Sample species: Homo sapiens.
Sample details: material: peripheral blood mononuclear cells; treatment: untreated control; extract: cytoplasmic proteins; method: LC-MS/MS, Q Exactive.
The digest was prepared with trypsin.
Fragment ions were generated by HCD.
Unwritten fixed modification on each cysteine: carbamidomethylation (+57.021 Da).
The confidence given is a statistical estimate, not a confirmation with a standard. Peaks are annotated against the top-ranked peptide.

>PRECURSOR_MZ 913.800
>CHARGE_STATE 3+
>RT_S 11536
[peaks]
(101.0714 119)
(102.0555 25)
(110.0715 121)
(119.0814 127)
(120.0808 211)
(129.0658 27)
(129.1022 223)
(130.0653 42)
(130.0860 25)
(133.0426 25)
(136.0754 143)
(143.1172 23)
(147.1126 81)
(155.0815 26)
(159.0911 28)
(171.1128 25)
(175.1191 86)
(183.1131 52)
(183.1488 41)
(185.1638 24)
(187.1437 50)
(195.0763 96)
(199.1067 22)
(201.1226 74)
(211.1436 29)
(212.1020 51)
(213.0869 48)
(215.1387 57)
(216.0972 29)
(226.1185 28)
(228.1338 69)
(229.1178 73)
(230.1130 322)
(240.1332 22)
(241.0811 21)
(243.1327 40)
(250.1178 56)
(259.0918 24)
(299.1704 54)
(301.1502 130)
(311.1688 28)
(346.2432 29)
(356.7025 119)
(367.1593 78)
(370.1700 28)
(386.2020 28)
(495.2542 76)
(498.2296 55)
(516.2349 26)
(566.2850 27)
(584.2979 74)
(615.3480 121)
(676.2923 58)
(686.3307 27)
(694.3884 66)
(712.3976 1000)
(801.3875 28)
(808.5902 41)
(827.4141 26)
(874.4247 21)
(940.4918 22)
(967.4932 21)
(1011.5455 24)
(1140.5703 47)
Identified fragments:
101.0714,imm(Q)
102.0555,imm(E)
129.1022,y1-18
130.0860,y1-17
143.1172,int. GL-28
147.1126,y1
155.0815,int. PG
171.1128,int. GL
201.1226,y2-17
212.1020,b2-18
213.0869,b2-17
215.1387,int. LE-28
216.0972,int. SQ
228.1338,int. QV
229.1178,int. VE
230.1130,b2
241.0811,int. EE-18
243.1327,int. LE
259.0918,int. EE
299.1704,y6-18^2
301.1502,b3
346.2432,y3
356.7025,y7^2
367.1593,int. DPPG
370.1700,b4-18
386.2020,int. ASQV
495.2542,int. PPGDK
498.2296,b5-18
516.2349,b5
615.3480,y6
694.3884,y7-18
712.3976,y7
1011.5455,y10
Peptide call: TQASQVQGLGSLEEAVEALDPPGDKAK picked at isotope +1 (prob. 90%)
PTMs: none | Monoisotopic mass: 2737.3770 Da | Matched intensity: 66% | Bond coverage: 8 of 26 | Source protein: Rho GTPase-activating protein 4 (ARHGAP4, P98171) | Position in protein: 294-320 | Organism: Homo sapiens | Order taken from the database: T1-Q2, S4-Q5, V6-E17, A18-D20, P22-D24, K25-A26